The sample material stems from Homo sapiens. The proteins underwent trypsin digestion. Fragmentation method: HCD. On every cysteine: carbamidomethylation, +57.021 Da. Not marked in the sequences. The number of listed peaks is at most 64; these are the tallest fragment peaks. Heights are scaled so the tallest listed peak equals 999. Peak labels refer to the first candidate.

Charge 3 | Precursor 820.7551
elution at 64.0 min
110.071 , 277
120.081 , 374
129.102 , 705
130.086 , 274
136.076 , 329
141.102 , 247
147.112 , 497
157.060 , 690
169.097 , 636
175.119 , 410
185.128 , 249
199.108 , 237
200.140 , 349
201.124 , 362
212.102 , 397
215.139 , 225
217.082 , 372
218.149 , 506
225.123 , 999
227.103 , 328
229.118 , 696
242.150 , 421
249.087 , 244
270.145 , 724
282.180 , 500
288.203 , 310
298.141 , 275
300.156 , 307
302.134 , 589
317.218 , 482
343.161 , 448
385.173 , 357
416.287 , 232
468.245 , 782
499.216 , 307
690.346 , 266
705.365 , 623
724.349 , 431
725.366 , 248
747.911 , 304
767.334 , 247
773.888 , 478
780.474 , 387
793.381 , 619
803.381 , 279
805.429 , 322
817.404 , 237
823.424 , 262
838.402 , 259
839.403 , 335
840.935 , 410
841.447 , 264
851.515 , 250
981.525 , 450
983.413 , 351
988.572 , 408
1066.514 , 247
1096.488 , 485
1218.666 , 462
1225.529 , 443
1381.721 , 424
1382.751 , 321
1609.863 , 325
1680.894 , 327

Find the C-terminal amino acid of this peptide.
Lysine, i.e. K.

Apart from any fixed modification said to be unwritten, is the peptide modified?
Yes, as follows: acetylation on the N-terminus.

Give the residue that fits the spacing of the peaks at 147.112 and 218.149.
Here the gap is 71.037, a match for alanine (A) with its residue mass of 71.037.

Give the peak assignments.
m/z 110.071: Imm-H
m/z 129.102: y1-H2O
m/z 130.086: y1-NH3
m/z 136.076: Imm-Y
m/z 147.112: y1
m/z 157.060: b1
m/z 200.140: y2-H2O
m/z 201.124: y2-NH3
m/z 218.149: y2
m/z 242.150: a2
m/z 270.145: b2
m/z 282.180: PAL internal
m/z 300.156: LAD internal
m/z 317.218: y3
m/z 343.161: IDN internal
m/z 385.173: b3
m/z 416.287: y4
m/z 468.245: PALAD internal
m/z 499.216: b4
m/z 747.911: y13++
m/z 780.474: y7
m/z 805.429: y14++
m/z 840.935: y15++
m/z 851.515: y8
m/z 981.525: y18++
m/z 988.572: y9
m/z 1218.666: y11
m/z 1381.721: y12
m/z 1609.863: y14
m/z 1680.894: y15

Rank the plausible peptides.
(ac)-NIDNPALADIYTEHAHQVVVAK (almost certain, 99%)

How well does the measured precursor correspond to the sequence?
Theoretical m/z = 820.7554, thus error = -0.4 ppm.

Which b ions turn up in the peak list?
b1, b2, b3 and b4.

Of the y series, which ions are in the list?
y1, y2, y3, y4, y7, y8, y9, y11, y12, y13, y14, y15 and y18.